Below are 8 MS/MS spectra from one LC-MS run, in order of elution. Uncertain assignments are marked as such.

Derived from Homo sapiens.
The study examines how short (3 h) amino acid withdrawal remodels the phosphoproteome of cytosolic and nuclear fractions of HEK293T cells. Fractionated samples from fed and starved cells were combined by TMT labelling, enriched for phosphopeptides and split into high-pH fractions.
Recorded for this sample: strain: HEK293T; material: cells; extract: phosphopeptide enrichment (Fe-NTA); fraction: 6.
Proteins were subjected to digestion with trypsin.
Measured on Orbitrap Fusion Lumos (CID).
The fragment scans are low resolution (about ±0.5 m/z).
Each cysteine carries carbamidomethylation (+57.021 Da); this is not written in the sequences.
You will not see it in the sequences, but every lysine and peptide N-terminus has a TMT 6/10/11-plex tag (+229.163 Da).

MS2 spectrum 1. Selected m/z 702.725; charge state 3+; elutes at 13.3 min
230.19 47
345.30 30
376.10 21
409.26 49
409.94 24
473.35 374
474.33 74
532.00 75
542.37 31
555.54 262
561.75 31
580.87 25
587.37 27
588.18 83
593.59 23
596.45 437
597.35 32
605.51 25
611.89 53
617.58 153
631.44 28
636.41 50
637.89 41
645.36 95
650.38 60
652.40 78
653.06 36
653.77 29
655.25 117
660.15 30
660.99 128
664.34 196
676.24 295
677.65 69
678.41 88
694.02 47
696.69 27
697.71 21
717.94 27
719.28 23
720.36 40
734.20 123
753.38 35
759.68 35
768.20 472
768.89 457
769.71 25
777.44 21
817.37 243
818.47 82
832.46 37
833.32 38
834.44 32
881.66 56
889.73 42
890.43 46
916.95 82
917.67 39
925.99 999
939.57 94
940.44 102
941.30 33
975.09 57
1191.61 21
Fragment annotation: {"473.35": "y2 +PK", "580.87": "y5^2 +KYS[Phospho]", "645.36": "y6^2 +E", "881.66": "y8^2 +KD", "588.18": "y8^3", "345.30": "b1 +D", "652.40": "b5^2", "734.20": "b6^2 +Y", "542.37": "y3-H3PO4", "532.00": "y5-H3PO4^2", "596.45": "y6-H3PO4^2", "832.46": "y8-H3PO4^2", "555.54": "y8-H3PO4^3", "768.20": "b7-H3PO4^2", "817.37": "b3 or b7^2", "474.33": "y2 13C"}
Top candidate: DKDEKYS[Phospho]PK
Assignment confidence: high
Protein match: AT-rich interactive domain-containing protein 4B (ARID4B, Q4LE39) | Stretches of unproven order: K2-D3, P8-K9

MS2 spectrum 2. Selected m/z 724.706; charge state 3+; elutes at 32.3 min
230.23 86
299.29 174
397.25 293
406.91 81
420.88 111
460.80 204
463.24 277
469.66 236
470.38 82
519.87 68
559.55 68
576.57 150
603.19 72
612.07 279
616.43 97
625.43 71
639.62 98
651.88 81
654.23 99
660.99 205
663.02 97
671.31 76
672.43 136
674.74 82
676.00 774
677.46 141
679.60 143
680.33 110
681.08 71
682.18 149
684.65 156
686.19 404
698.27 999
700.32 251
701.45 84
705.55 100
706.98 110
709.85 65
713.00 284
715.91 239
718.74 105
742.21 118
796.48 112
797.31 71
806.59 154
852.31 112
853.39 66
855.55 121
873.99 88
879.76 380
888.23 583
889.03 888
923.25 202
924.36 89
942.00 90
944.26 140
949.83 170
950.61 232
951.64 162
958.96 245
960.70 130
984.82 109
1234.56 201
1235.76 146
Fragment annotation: {"463.24": "y4", "852.31": "y7 +YPE", "923.25": "y8 +A", "1234.56": "y11 +PTL", "796.48": "y12^2 +K", "888.23": "y14^2 +PS", "397.25": "b1 +S[Phospho]", "625.43": "b7^2", "660.99": "b8^2 +A", "855.55": "b11^2 +YPE", "671.31": "y6-H2O", "879.76": "y14-H2O^2", "420.88": "b4-H3PO4^2", "519.87": "b6-H3PO4^2", "576.57": "b7-H3PO4^2", "616.43": "b7-H2O^2", "612.07": "b8-H3PO4^2", "651.88": "b8-H2O^2", "806.59": "b11-H3PO4^2", "950.61": "b14-H3PO4^2", "469.66": "b4^2 or b5-H3PO4^2", "742.21": "b10-H3PO4^2 or b9^2", "718.74": "prec-H2O^3", "853.39": "y7 13C", "924.36": "y8 13C", "1235.76": "y11 13C"}
Top candidate: S[Phospho]PSKPTLAYPESNSR
Assignment confidence: fairly high
Protein match: Centrosomal protein of 57 kDa (CEP57, Q86XR8) | Stretches of unproven order: P2-S3, P5-L7, Y9-E11, S12-R15

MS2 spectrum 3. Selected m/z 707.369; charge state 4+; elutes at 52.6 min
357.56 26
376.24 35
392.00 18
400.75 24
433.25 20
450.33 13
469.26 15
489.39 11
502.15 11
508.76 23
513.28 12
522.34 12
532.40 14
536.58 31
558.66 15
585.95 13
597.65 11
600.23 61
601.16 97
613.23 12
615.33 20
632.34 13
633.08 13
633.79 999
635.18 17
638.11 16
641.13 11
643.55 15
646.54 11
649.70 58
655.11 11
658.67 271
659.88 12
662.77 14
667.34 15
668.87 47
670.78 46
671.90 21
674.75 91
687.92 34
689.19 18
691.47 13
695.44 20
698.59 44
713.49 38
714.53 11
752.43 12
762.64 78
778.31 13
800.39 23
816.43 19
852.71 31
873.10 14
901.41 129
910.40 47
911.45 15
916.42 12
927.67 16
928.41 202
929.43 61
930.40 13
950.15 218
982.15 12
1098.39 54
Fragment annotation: no assignments
Top candidate: no confident match

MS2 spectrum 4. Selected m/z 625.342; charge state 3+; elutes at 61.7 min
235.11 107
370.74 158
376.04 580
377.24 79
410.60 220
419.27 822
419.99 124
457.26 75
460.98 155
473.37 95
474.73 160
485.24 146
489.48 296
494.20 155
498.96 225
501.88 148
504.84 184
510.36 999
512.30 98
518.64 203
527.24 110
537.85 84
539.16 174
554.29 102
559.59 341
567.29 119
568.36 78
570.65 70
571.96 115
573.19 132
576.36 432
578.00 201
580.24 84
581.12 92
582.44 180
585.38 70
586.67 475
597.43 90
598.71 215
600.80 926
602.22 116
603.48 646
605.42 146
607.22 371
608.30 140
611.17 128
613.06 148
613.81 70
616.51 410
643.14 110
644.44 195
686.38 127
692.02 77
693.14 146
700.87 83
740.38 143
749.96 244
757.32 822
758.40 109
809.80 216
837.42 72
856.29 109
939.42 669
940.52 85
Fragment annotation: {"376.04": "y1 +K", "489.48": "y2 +I", "603.48": "y3 +N", "740.38": "y4 +H", "837.42": "y5 +P", "419.27": "y5^2", "559.59": "y7^2 +VT[Phospho]", "616.51": "y8^2 +D", "757.32": "b5", "856.29": "b6 +V", "749.96": "b11^2", "460.98": "y6-H3PO4^2", "939.42": "b7-H3PO4", "644.44": "b10-H3PO4^2", "700.87": "b11-H3PO4^2", "758.40": "b5 13C", "940.52": "b7-H3PO4 13C"}
Top candidate: IELGDVT[Phospho]PHNIK
Assignment confidence: fairly high
Protein match: N-alpha-acetyltransferase 50 (NAA50, Q9GZZ1) | Stretches of unproven order: I1-G4

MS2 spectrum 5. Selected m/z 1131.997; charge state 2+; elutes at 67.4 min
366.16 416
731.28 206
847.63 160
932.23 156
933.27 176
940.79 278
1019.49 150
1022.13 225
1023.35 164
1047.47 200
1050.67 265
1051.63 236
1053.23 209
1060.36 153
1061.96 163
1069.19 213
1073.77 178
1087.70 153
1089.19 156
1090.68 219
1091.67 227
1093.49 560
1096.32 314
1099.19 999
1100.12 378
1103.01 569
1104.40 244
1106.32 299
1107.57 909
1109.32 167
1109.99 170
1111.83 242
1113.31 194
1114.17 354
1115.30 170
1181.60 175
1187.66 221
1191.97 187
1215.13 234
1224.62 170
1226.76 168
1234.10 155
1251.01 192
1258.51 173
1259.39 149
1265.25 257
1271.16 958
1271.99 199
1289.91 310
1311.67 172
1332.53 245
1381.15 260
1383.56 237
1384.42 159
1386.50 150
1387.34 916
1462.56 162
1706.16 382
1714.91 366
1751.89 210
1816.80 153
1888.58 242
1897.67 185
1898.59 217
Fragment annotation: no assignments
Top candidate: none found

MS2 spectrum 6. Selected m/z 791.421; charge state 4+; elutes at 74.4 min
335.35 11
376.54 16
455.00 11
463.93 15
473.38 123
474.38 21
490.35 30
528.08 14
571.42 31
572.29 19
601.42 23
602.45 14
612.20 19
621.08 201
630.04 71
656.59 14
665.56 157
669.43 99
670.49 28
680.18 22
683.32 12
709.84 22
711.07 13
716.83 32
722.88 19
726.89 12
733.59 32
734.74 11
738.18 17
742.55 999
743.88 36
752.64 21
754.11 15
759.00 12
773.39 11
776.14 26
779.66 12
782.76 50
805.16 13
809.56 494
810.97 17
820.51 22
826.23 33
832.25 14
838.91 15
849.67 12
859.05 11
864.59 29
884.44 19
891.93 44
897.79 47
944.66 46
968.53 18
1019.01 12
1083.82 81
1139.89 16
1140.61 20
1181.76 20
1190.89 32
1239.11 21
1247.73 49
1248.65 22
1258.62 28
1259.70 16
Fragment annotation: {"669.43": "y4", "944.66": "b8", "1083.82": "b19^2", "1190.89": "b21^2 +IT", "1247.73": "b22^2 +N", "665.56": "b5-H2O", "752.64": "b6-H2O", "742.55": "a6", "473.38": "y2 or b3", "670.49": "y4 13C"}
Top candidate: GSVPLSSSPPATHFPDETEITNPVPK
Assignment confidence: fairly high
Protein match: DNA topoisomerase 2-alpha (TOP2A, P11388) | Stretches of unproven order: G1-S8, P9-E19, I20-T21, P23-K26

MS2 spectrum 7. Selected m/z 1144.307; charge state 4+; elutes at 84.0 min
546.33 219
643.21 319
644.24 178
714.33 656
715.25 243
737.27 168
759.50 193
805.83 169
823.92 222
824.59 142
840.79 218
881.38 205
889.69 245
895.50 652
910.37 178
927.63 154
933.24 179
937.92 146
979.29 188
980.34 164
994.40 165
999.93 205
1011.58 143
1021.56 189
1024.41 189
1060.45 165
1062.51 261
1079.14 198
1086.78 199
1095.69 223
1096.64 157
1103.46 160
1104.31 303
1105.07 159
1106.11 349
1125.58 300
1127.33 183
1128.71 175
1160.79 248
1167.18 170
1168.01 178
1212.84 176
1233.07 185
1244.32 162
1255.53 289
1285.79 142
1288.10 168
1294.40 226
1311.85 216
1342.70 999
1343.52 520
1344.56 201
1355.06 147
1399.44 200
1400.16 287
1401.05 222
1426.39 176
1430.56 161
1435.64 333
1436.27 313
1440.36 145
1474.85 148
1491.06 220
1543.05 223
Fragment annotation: {"546.33": "y3 +GLK", "759.50": "y11^2", "823.92": "y12^2 +E", "881.38": "y13^2 +D", "1011.58": "y15^2 +FL", "1104.31": "y17^2 +GQ", "895.50": "y21^3", "1399.44": "y22^2 +N", "933.24": "y22^3", "643.21": "b4", "714.33": "b5 +A", "910.37": "b7 +PV", "1060.45": "b8-NH3", "644.24": "b4 13C", "715.25": "b5 13C"}
Top candidate: ADVQAPVS[Phospho]PSETSQANPYSEGQFLDEHHSVNFHLGLK
Assignment confidence: low
Also possible: ADVQAPVSPS[Phospho]ETSQANPYSEGQFLDEHHSVNFHLGLK, very low; ADVQAPVSPSETS[Phospho]QANPYSEGQFLDEHHSVNFHLGLK, very low; ADVQAPVSPSETSQANPYS[Phospho]EGQFLDEHHSVNFHLGLK, very low
Positional isomers that this scan does not fully resolve.

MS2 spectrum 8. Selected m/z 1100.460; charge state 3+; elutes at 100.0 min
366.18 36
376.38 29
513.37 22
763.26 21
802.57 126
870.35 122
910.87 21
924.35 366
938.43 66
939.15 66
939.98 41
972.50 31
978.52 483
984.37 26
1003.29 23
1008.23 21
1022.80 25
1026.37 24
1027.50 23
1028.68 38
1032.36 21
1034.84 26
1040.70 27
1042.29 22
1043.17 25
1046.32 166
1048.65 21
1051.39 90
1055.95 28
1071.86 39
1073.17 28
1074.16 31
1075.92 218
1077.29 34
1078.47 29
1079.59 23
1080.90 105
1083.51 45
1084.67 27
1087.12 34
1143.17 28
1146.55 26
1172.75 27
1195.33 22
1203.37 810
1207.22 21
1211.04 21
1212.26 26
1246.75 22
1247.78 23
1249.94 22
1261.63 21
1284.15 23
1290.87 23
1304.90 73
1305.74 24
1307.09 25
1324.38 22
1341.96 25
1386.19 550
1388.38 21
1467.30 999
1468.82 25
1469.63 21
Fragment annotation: no assignments
Top candidate: unknown